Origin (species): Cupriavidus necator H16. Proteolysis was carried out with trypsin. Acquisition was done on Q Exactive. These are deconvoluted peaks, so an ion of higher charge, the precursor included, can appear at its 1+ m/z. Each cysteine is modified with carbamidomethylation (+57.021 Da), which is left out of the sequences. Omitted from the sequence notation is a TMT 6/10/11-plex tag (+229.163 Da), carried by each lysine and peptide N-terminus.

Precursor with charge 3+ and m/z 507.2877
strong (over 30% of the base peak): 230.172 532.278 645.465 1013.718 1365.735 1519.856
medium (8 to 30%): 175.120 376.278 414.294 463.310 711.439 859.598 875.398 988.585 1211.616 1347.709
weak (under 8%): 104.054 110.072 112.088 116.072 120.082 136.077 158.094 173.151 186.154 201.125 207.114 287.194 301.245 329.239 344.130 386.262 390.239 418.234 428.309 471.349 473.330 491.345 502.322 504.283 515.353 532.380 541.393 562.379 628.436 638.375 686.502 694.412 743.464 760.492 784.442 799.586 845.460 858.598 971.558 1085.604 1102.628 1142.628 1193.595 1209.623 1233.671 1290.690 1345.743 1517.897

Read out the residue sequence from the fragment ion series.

Taking the precursor at m/z 507.2877 with its charge of 3+, we get a neutral mass of 1518.841 Da.

The y series is read from the C-terminus and starts from water plus a proton (19.018):
y1 175.120: +156.102 = R
y2 532.380: +357.260 = K(+229.16)
y3 645.465: +113.085 = L/I
y4 760.492: +115.027 = D
y6 988.585: +228.093 = a gap, perhaps D + L/I, or E + V, or M + P, or N + N
y7 1102.628: +114.043 = N
y8 1233.671: +131.043 = M
MH+ minus the last y ion: 286.18 = G with the terminal +229.16

b-ion ladder, read starting at the N-terminus, from a single proton (1.007):
b1 287.194: +286.187 = G with the terminal +229.16
b2 418.234: +131.040 = M
b3 532.278: +114.044 = N
b 875.398: +343.120 = an unread stretch
b 1345.743: +470.345 = a gap, perhaps K(+229.16) + L/I
From the end of the b ladder to the whole peptide (MH+, less water): 156.09 = R

These steps get as far as GMN<gap 228.093>DLKR, leaving the gaps open. Any L could be I.

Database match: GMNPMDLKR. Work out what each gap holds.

Gap 228.093 -> PM (228.093)
Whole peptide: calculated 1518.842 Da, measured 1518.841.

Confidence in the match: very strong
Fragment matches: M immonium at 104.054, R-NH3 immonium at 112.088, y1-NH3+ at 158.094, y1+ at 175.120, cleaved tag at 230.172, b1+ at 287.194, int. PMD at 344.130, a2+ at 390.239, b2+ at 418.234, a3+ at 504.283, y2-NH3+ at 515.353, b3+ at 532.278, y2+ at 532.380, y3-NH3+ at 628.436, y3+ at 645.465, y4-NH3+ at 743.464, y4+ at 760.492, b6+ at 875.398, y6-NH3+ at 971.558, y6+ at 988.585, y7-NH3+ at 1085.604, y7+ at 1102.628, y8+ at 1233.671, b8+ at 1345.743, p+ at 1519.856